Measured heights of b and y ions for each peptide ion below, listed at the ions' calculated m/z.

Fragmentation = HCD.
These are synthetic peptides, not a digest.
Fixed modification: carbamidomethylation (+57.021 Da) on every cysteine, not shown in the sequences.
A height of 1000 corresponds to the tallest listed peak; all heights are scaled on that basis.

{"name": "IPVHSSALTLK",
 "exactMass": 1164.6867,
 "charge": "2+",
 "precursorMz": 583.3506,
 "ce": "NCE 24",
 "mzs": [147.1128,211.1441,260.1969,310.2125,361.2445,428.7480,447.2714,478.2822,526.8086,534.3035,632.3978,692.3726,719.4298,805.4567,856.4887,906.5043,955.5571,1019.5884,1052.6099],
 "intensities": [60,100,30,60,30,180,60,110,1000,10,30,10,130,20,140,30,100,20,30],
 "ann": ["y(1)","b(2)","y(2)","b(3)","y(3)","y(8)++","b(4)","y(9)++","y(10)++","b(5)","y(6)","b(7)","y(7)","b(8)","y(8)","b(9)","y(9)","b(10)","y(10)"]}

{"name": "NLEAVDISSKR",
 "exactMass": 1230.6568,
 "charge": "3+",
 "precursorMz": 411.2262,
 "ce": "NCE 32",
 "mzs": [175.1190,195.6266,228.1343,239.1426,295.6847,303.2139,353.1981,357.1768,390.2459,402.7323,428.2140,438.2509,477.2780,502.7722,590.3621,705.3890,804.4574,875.4945],
 "intensities": [440,10,170,90,230,50,250,50,270,190,20,140,1000,60,420,840,180,60],
 "ann": ["y(1)","y(3)++","b(2)","y(4)++","y(5)++","y(2)","y(6)++","b(3)","y(3)","y(7)++","b(4)","y(8)++","y(4)","y(9)++","y(5)","y(6)","y(7)","y(8)"]}

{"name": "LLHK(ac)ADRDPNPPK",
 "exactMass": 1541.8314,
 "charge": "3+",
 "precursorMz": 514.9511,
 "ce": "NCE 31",
 "mzs": [147.1128,227.1754,228.1343,244.1656,341.2183,364.2343,412.2247,496.2696,505.2567,544.7960,552.3140,590.3094,601.8174,650.3439,658.8389,715.3810,720.4039,991.5320,1009.5061],
 "intensities": [143,39,182,221,740,156,78,234,104,39,403,312,584,91,1000,299,39,26,65],
 "ann": ["y(1)","b(2)","y(4)++","y(2)","y(3)","b(3)","y(7)++","b(8)++","y(9)++","b(9)++","y(5)","y(10)++","b(10)++","b(11)++","y(11)++","y(12)++","b(6)","b(8)","y(9)"]}

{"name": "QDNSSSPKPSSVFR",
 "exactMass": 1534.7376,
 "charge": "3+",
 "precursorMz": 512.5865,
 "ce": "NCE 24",
 "mzs": [175.1190,244.0928,322.1874,346.6899,358.1357,410.7374,421.2558,422.6934,445.1678,459.2638,502.7798,508.2878,546.2958,589.8118,595.3198,607.7860,619.2318,646.8333,692.3726,704.3468,820.4676,917.5203],
 "intensities": [30,130,60,530,30,120,40,20,20,560,1000,140,820,630,130,20,20,610,890,480,10,30],
 "ann": ["y(1)","b(2)","y(2)","y(6)++","b(3)","y(7)++","y(3)","b(8)++","b(4)","y(8)++","y(9)++","y(4)","y(10)++","y(11)++","y(5)","b(12)++","b(6)","y(12)++","y(6)","y(13)++","y(7)","y(8)"]}

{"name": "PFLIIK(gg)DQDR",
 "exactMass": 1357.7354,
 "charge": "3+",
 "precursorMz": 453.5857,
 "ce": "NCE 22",
 "mzs": [175.1190,245.1284,290.1459,358.2125,388.1883,413.7629,418.2045,444.7303,471.2966,501.2724,533.2314,557.8144,584.3807,631.3486,775.3693,888.4534],
 "intensities": [150,270,130,420,580,150,270,440,640,180,1000,350,340,190,330,150],
 "ann": ["y(1)","b(2)","y(2)","b(3)","y(5)++","b(6)++","y(3)","y(6)++","b(4)","y(7)++","y(4)","y(8)++","b(5)","y(9)++","y(5)","y(6)"]}

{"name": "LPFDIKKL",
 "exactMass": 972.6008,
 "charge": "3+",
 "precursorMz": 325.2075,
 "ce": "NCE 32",
 "mzs": [132.1019,211.1441,251.1916,260.1969,382.2393,388.2918,430.7657,473.2395,501.3759,616.4028,763.4713],
 "intensities": [130,60,230,1000,60,930,60,150,160,230,270],
 "ann": ["y(1)","b(2)","y(4)++","y(2)","y(6)++","y(3)","y(7)++","b(4)","y(4)","y(5)","y(6)"]}

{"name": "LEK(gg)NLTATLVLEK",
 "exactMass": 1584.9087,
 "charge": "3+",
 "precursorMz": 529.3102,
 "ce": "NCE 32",
 "mzs": [147.1128,243.1339,276.1554,300.1610,301.1996,351.7234,356.7030,389.2395,407.2269,442.7455,485.2718,488.3079,493.2693,599.3148,601.3920,672.3983,702.4396,712.3988,773.4767,813.4465,874.5244,884.4836,985.5313,987.6085,1101.6514],
 "intensities": [200,320,210,20,30,20,60,530,130,30,110,620,20,190,430,60,770,280,1000,80,300,60,60,20,20],
 "ann": ["y(1)","b(2)","y(2)","b(4)++","y(5)++","y(6)++","b(5)++","y(3)","b(6)++","b(7)++","b(3)","y(4)","b(8)++","b(4)","y(5)","y(11)++","y(6)","b(5)","y(7)","b(6)","y(8)","b(7)","b(8)","y(9)","y(10)"]}

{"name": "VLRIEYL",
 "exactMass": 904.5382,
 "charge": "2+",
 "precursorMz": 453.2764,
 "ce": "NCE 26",
 "mzs": [132.1019,213.1598,295.1652,306.1974,369.2609,387.7291,482.3449,611.3875,693.3930,774.4509,806.4771],
 "intensities": [470,50,290,90,80,50,40,1000,270,970,250],
 "ann": ["y(1)","b(2)","y(2)","b(5)++","b(3)","b(6)++","b(4)","b(5)","y(5)","b(6)","y(6)"]}

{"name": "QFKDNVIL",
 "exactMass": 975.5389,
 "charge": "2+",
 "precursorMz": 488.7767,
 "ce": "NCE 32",
 "mzs": [132.1019,245.1860,276.1343,317.1532,366.6874,404.2292,519.2562,633.2991,732.3675,845.4516,848.4876],
 "intensities": [540,430,70,40,80,30,50,350,1000,60,20],
 "ann": ["y(1)","y(2)","b(2)","b(5)++","b(6)++","b(3)","b(4)","b(5)","b(6)","b(7)","y(7)"]}